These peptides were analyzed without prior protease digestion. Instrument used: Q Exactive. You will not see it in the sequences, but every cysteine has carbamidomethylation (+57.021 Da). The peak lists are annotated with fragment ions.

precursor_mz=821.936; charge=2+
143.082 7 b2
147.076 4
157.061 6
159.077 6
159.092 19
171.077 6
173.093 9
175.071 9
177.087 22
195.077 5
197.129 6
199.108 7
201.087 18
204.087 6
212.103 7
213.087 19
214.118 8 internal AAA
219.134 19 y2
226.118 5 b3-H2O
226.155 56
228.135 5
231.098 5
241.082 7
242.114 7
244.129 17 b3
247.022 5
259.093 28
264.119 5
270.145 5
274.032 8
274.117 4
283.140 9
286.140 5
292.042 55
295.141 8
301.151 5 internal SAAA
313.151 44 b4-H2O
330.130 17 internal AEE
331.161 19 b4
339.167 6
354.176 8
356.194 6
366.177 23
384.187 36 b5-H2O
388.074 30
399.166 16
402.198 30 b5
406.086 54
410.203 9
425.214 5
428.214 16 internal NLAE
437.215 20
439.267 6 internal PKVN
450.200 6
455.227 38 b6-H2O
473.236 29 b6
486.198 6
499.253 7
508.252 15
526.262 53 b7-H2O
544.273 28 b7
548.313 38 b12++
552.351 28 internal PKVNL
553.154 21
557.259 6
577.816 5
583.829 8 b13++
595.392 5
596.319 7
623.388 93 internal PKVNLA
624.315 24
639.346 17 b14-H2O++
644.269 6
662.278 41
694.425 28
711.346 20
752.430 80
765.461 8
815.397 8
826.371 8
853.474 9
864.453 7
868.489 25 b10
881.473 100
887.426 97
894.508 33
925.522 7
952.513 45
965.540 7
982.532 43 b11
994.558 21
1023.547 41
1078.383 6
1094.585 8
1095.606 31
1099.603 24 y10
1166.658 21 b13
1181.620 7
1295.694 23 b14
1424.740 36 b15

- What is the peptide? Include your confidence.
  AATSAAAPKVNLAEEIS 0.99

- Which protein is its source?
  Biotin carboxyl carrier protein of acetyl-CoA carboxylase (accB, A0AAI8BGU2, Francisella tularensis), residues 64 to 80.